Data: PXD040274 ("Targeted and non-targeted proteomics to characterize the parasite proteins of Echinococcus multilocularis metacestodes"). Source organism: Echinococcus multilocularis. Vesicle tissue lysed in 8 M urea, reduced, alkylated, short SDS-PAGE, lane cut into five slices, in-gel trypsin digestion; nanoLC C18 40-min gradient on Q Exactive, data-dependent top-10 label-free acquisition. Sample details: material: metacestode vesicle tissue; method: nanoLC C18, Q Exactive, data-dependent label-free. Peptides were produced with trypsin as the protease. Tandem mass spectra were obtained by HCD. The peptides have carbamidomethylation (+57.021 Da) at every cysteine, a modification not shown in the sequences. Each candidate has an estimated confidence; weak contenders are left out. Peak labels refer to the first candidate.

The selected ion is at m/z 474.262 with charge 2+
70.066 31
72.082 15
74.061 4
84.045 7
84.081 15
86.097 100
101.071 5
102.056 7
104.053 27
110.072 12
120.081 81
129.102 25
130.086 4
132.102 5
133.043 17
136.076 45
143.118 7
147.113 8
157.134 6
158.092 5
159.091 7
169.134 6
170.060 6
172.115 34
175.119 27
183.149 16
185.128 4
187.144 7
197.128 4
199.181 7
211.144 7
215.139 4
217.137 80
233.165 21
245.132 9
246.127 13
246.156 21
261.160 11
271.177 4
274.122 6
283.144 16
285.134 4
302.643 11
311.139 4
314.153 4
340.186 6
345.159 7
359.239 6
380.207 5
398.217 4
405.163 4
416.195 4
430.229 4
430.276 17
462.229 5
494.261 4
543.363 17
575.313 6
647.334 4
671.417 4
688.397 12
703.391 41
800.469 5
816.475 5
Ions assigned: 175.119: y1 +R | 359.239: y3 +AL | 430.276: y4 +A | 543.363: y5 +L | 703.391: y6 +C | 816.475: y7 +I | 245.132: b2 +MI | 405.163: b3 +C | 158.092: y1-NH3 | 271.177: y2-NH3 | 217.137: a2 | 345.159: internal-CLA | 416.195: internal-CLAA | 86.097: immonium L/I | 104.053: immonium M | 133.043: immonium C(cam)
Match: MICLAALR (99%)
Elemental formula: C40H74N12O10S2
Theoretical neutral mass: 946.5092 Da
Share of listed intensity explained: 40%
Cleavages seen: 6 of 7
Source protein: Serine:threonine protein phosphatase 2A 65 kDa (A0A068Y1G7)
Protein positions: 502-509
Order taken from the database: A6-L7